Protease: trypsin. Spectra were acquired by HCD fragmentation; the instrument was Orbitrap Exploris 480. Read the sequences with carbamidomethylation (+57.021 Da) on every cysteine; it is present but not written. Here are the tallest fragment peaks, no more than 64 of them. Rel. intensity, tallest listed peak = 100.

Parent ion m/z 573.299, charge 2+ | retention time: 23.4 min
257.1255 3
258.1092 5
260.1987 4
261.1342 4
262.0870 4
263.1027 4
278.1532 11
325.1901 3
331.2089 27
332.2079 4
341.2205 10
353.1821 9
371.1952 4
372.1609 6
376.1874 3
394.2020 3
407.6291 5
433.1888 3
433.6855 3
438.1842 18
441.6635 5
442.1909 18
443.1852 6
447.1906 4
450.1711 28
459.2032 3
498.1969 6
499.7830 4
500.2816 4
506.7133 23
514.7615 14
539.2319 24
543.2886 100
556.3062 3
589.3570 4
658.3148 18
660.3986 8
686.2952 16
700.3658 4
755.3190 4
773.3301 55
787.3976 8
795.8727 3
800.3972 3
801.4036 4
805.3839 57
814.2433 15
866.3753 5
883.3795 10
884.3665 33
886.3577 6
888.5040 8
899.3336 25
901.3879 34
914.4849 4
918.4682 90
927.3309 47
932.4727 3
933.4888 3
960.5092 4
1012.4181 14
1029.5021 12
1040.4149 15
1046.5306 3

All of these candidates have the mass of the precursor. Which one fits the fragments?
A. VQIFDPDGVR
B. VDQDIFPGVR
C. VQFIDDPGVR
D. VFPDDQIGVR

A, that is, VQIFDPDGVR.

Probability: 99%
Peak identities:
331.2089 → y3
341.2205 → b3
376.1874 → internal-IFD
514.7615 → y9-H2O++
543.2886 → y5
658.3148 → y6
700.3658 → b6
805.3839 → y7
918.4682 → y8
1029.5021 → y9-NH3
1046.5306 → y9
Looks chimeric with: GWQSFTCMK [z=2] - y2 278.1532, y3 438.1842, y4 539.2319, y5 686.2952, y6 773.3301, y7 901.3879